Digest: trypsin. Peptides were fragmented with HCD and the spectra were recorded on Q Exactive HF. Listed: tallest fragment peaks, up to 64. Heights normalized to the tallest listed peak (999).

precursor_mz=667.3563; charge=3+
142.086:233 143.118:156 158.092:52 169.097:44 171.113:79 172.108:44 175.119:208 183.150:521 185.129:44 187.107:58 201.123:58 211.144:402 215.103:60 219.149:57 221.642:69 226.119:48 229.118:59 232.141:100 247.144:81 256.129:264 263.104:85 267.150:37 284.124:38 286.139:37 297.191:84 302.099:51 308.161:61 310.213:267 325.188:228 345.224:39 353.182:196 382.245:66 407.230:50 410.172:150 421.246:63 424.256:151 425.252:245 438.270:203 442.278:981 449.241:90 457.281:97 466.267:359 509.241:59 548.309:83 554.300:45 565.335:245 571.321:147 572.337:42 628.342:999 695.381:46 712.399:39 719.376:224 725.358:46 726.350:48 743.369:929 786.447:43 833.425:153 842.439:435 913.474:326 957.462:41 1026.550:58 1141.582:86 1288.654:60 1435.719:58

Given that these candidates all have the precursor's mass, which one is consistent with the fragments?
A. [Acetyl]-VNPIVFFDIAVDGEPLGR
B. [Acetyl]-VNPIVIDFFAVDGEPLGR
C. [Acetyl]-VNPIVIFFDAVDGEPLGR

Answer: A
Matched b and y ions per candidate: 20 for A, 16 for B and 16 for C.

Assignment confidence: 99%
Peak identities: 142.086: b1 | 143.118: internal-AV-CO | 158.092: y1-NH3 | 171.113: internal-AV | 175.119: y1 | 183.150: internal-PI-CO | 185.129: internal-IA | 187.107: internal-VD-CO | 201.123: internal-DI-CO | 211.144: internal-PI | 215.103: internal-VD | 219.149: internal-VF-CO | 221.642: y4^2+ | 229.118: internal-DI | 232.141: y2 | 247.144: internal-VF | 256.129: b2 | 263.104: internal-FD | 284.124: internal-GEP | 286.139: internal-AVD | 302.099: internal-DGE | 310.213: internal-PIV | 325.188: a3 | 345.224: y3 | 353.182: b3 | 410.172: internal-FFD | 424.256: internal-NPIV | 425.252: y4-NH3 | 438.270: a4 | 442.278: y4 | 449.241: b4-NH3 | 457.281: internal-PIVF | 466.267: b4 | 509.241: internal-VFFD | 548.309: b5-NH3 | 565.335: b5 | 571.321: y5 | 628.342: y6 | 695.381: b6-NH3 | 712.399: b6 | 719.376: internal-PIVFFD | 725.358: y7-H2O | 743.369: y7 | 842.439: y8 | 913.474: y9 | 1026.550: y10 | 1141.582: y11 | 1288.654: y12 | 1435.719: y13